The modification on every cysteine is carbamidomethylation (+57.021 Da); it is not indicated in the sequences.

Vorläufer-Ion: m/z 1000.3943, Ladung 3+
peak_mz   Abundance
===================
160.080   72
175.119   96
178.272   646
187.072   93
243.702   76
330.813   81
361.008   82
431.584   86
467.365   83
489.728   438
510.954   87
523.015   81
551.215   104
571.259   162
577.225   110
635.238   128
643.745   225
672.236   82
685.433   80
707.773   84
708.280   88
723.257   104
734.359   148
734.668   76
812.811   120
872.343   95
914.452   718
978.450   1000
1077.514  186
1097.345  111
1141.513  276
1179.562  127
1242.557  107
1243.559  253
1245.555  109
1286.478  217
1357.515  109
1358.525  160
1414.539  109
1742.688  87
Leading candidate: no reliable match
Precursor neutral mass: 2998.161 Da

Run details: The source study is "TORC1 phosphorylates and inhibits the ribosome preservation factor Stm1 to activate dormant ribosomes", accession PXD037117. Species in the dataset: Saccharomyces cerevisiae and Homo sapiens. Conditions of this sample: extract: phosphopeptides (Fe(III)-IMAC enrichment). The experiment used Orbitrap Fusion Lumos as its mass spectrometer.